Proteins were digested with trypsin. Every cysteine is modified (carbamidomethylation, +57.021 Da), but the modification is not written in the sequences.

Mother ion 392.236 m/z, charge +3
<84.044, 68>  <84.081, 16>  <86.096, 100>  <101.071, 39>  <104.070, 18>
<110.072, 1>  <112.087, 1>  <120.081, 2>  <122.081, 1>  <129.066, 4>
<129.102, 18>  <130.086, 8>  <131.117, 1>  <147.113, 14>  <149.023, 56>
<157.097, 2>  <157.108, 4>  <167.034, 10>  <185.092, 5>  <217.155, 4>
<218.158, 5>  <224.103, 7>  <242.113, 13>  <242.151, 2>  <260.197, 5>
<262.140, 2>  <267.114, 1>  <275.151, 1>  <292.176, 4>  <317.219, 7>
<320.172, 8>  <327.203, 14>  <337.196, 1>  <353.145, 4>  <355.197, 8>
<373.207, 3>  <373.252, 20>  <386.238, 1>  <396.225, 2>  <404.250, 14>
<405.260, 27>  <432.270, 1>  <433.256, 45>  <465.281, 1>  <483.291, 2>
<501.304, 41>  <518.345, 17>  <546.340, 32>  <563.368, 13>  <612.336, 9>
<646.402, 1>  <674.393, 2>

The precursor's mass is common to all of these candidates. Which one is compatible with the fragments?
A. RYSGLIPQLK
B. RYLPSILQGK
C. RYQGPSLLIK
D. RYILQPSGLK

Selected: D, RYILQPSGLK. The matched b and y ions number 3 for A, 3 for B, 3 for C and 9 for D.

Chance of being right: 0.99
Fragment assignments: y1 147.113 | y2 260.197 | y3 317.219 | y4 404.250 | y5 501.304 | b2 320.172 | b3 433.256 | b4 546.340 | b5 674.393 | y1-18 129.102 | y1-17 130.086 | y4-18 386.238 | y5-18 483.291 | y5-18^2 242.151 | y6-17 612.336 | a2 292.176 | a3 405.260 | a4 518.345 | a5 646.402 | internal PS-28 157.097 | internal PS 185.092 | internal PSG-18 224.103 | internal PSG 242.113 | internal PSGL 355.197 | imm(Q-17) 84.044 | imm(K-17) 84.081 | imm(L/I) 86.096 | imm(Q) 101.071 | imm(R-17) 112.087